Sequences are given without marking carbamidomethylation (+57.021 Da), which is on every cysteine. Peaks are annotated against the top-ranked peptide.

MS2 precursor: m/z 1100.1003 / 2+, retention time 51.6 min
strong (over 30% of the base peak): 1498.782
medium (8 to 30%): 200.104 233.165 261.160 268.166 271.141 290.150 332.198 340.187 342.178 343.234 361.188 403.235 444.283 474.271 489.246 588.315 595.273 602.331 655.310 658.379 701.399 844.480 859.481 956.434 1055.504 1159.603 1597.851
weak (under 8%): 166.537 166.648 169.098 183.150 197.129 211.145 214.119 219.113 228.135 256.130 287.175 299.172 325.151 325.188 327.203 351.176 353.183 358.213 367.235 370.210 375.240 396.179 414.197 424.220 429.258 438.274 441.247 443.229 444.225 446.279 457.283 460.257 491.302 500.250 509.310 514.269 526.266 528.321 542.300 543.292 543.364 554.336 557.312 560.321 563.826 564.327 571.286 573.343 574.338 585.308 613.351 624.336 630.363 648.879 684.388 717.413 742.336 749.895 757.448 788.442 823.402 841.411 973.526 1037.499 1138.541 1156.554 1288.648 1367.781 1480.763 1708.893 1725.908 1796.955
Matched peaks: {"y3": 343.234, "y4": 444.283, "y6": 658.379, "y7": 757.448, "y8": 844.480, "y9": 973.526, "y10": 1159.603, "y11": 1288.648, "y13": 1498.782, "y13^2+": 749.895, "y14": 1597.851, "b2": 261.160, "b3": 332.198, "b4": 403.235, "b5": 474.271, "y13-H2O": 1480.763, "a2": 233.165, "a4": 375.240, "a5": 446.279, "internal-AAA": 214.119, "internal-FAA": 290.150, "internal-PIE": 340.187, "internal-FAAA": 361.188, "internal-PIEW": 526.266, "internal-PIEWE": 655.310}
Putative peptide: IFAAAKVPIEWESVDVTPVK, highly likely
Chemical formula: C104H163N23O29 | Theoretical neutral mass: 2198.1987 Da | Precursor error: -5.8 ppm | Explained intensity: 45% | Cleavages seen: 14 of 19 | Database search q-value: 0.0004 | Precursor neutral mass: 2198.186 Da

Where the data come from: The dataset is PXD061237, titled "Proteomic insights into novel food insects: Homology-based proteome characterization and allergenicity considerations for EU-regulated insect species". Experimental condition: material: dried whole insect powder. Digestion protease: trypsin. Measurements were performed with Q Exactive HF as the instrument.